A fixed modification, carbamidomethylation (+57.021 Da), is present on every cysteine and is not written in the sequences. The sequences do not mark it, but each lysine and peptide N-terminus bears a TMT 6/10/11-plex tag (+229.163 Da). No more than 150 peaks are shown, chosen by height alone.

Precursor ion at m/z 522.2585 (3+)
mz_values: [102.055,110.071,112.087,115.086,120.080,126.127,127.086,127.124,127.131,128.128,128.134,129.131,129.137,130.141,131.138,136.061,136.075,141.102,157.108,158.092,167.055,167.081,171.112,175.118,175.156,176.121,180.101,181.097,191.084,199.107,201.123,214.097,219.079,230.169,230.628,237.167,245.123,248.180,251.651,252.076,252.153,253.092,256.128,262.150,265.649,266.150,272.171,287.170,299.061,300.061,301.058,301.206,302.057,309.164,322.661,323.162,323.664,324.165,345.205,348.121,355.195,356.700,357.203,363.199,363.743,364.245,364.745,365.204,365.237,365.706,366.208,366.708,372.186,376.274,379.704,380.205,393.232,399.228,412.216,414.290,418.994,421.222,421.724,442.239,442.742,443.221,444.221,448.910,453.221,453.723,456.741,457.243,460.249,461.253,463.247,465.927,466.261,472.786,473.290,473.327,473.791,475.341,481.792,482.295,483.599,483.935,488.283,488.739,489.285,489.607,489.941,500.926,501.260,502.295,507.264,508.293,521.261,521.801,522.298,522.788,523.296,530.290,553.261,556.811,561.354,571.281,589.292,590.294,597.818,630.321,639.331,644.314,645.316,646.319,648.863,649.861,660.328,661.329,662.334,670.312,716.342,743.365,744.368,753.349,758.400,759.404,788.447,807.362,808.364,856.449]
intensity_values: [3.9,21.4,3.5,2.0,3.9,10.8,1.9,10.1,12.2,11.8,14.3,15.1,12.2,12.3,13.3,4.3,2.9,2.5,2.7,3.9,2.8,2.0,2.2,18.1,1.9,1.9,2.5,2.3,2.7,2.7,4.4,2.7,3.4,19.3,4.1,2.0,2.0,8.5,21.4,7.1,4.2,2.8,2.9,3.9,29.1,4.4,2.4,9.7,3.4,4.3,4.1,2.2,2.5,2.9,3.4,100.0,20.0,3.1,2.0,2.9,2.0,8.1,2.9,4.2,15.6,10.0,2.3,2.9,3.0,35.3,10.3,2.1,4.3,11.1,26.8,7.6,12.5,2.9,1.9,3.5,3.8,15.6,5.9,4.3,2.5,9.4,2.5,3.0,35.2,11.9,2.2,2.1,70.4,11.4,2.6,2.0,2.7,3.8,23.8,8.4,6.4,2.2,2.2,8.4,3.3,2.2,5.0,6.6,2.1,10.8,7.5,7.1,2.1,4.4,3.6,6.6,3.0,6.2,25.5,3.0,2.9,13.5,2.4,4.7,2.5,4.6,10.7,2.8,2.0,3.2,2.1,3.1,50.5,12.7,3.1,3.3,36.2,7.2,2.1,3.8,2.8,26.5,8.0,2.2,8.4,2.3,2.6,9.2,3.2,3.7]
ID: YHDIM(+15.99)AEPTSR
Certainty: confident, 99%
Mods: oxidation on M5
Precursor error: -1.1 ppm
Share of listed intensity explained: 64%
Bond coverage: 10 of 10
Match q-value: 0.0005
From protein: Alcohol dehydrogenase 8a (adh8a, Q6P0S5)
Protein's organism: Danio rerio
Precursor neutral mass: 1563.754 Da
Marked peaks: y1 = 175.118 | y2 = 262.150 | y3 = 363.199 | y4 = 460.249 | y4++ = 230.628 | y5 = 589.292 | y6 = 660.328 | y7 = 807.362 | b1 = 393.232 | b2 = 530.290 | b2++ = 265.649 | b3 = 645.316 | b3++ = 323.162 | b4 = 758.400 | b4++ = 379.704 | b5++ = 453.221 | b6++ = 488.739 | b7++ = 553.261 | y1-H2O = 157.108 | y1-NH3 = 158.092 | y2-NH3 = 245.123 | y4-H2O = 442.239 | y4-NH3 = 443.221 | y5-H2O = 571.281 | y7-CH4SO = 743.365 | y8-CH4SO = 856.449 | a1 = 365.237 | a2 = 502.295 | precursor-CH4SO+++ = 500.926 | internal PT-CO = 171.112 | internal PT-H2O = 181.097 | internal M(+15.99)A-CO = 191.084 | internal PT = 199.107 | internal M(+15.99)A = 219.079 | internal HD = 253.092 | internal M(+15.99)AE = 348.121 | immonium E = 102.055 | immonium H = 110.071 | immonium R-NH3 = 112.087 | immonium Y = 136.075 | whole tag = 230.169 | tag reporter = 126.127 | tag reporter = 127.124 | tag reporter = 127.131 | tag reporter = 128.128 | tag reporter = 128.134 | tag reporter = 129.131 | tag reporter = 129.137 | tag reporter = 130.141 | tag reporter = 131.138 | y1 M+1 = 176.121 | b2++ M+1 = 266.150 | b3++ M+1 = 323.664 | b3++ M+2 = 324.165 | b4++ M+1 = 380.205 | y4-NH3 M+1 = 444.221 | b5++ M+1 = 453.723 | y4 M+1 = 461.253 | precursor-CH4SO+++ M+1 = 501.260 | y5 M+1 = 590.294 | b3 M+1 = 646.319 | y6 M+1 = 661.329 | y6 M+2 = 662.334 | y7-CH4SO M+1 = 744.368 | b4 M+1 = 759.404 | y7 M+1 = 808.364

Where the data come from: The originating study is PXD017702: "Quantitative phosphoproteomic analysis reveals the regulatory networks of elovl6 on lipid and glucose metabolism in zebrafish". The sample originates from Danio rerio. The study asks how loss of the fatty acid elongase elovl6 rewires lipid and glucose metabolism in zebrafish liver. Livers of wild-type and elovl6 knockout fish (three fish pooled per sample, three samples per genotype) were analysed by transcriptomics, TMT proteomics and TMT phosphoproteomics. These runs are high-pH fractions of one TMT-labelled, phosphopeptide-enriched pool holding both genotypes. The proteins had been digested by trypsin. Run on Q Exactive Plus, fragmented with HCD.